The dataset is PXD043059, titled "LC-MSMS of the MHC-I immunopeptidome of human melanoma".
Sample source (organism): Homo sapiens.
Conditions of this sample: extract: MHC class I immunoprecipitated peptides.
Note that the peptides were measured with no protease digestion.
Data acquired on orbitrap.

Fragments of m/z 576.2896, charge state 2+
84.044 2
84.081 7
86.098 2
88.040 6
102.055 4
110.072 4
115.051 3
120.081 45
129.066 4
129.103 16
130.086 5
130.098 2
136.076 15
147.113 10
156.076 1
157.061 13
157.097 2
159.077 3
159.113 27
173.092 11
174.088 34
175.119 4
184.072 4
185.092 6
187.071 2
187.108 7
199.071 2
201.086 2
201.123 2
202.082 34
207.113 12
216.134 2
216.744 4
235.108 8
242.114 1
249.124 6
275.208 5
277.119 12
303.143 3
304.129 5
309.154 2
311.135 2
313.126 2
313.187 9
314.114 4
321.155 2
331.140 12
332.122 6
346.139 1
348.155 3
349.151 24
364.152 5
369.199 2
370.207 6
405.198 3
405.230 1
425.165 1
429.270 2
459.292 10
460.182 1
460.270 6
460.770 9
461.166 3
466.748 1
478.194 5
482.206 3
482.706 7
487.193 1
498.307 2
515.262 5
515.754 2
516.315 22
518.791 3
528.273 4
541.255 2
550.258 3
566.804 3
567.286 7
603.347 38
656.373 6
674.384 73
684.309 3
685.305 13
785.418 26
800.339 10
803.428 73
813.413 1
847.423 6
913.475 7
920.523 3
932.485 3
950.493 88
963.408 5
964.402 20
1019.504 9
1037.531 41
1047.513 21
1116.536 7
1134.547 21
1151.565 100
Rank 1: NSFEASGPSKK
Match confidence: 99%
Could also be: none
Mods: none; Molecular formula: C49H78N14O18; Explained intensity: 73%; Bond coverage: 9 of 10; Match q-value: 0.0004; Precursor neutral mass: 1150.565 Da
Interpreted peaks: {"precursor": 1151.57, "y9": 950.49, "y7": 674.38, "y8": 803.43, "imm(F)": 120.08, "y10": 1037.53, "y6": 603.35, "b2": 202.08, "a2": 174.09, "y8-H2O": 785.42, "b3": 349.15, "y5": 516.32, "y1-H2O": 129.10, "int. FE": 277.12, "int. SF-CO": 207.11, "b3-H2O": 331.14, "int. EA-CO": 173.09, "y4": 459.29, "y1": 147.11, "int. PSK": 313.19, "int. SF": 235.11, "precursor-H2O++": 567.29, "imm(K-NH3)": 84.08, "int. GPSK": 370.21, "b3-NH3": 332.12, "int. PS": 185.09, "int. FE-CO": 249.12, "y7-H2O": 656.37, "int. SFE": 364.15, "y1-NH3": 130.09, "b4": 478.19, "y2": 275.21, "b2-H2O": 184.07, "imm(E)": 102.06, "int. FEA": 348.16, "int. AS": 159.08, "b4-NH3": 461.17, "y9-H2O": 932.49, "int. PS-CO": 157.10, "a3": 321.16, "int. EA": 201.09, "y5-H2O": 498.31, "imm(E-H2O)": 84.04, "int. SK": 216.13, "int. SGP": 242.11, "int. SFE-H2O": 346.14, "y9-H2O++": 466.75, "b4-H2O": 460.18}